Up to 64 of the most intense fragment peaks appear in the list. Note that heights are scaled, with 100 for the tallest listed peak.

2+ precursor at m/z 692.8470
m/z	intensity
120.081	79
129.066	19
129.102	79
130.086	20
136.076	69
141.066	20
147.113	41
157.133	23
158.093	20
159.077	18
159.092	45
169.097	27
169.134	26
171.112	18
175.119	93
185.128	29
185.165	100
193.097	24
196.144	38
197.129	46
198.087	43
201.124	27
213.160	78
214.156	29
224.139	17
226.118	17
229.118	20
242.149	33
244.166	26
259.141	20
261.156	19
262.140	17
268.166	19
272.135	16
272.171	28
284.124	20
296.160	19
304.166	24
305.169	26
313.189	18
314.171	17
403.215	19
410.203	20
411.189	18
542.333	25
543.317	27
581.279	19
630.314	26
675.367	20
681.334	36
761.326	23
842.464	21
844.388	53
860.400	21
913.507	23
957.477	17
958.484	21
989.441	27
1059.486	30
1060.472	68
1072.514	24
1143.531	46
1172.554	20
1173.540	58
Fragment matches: 120.081 imm. F | 136.076 imm. Y | 158.093 y1-17 | 175.119 y1 | 214.156 a2 | 224.139 b2-18 | 242.149 b2 | 296.160 b3-17 | 313.189 b3 | 410.203 b4-18 | 411.189 b4-17 | 681.334 y6 | 844.388 y7 | 957.477 y8 | 958.484 y8 iso1 | 1072.514 y9 | 1143.531 y10
Best match: QLADIYFNASSR (99%)
Modifications: none
Calculated monoisotopic mass: 1383.6783 Da
Bonds covered: 6 of 11
Observed mass: 1383.679 Da
Stretches of unproven order: Q1-L2, F7-S11

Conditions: Recorded for this sample: organism: Clostridium kluyveri-dominated enrichment culture; material: cell pellet; medium: mineral medium. Protease for the digest: trypsin. Peptides were fragmented with HCD and the spectra were recorded on Q Exactive.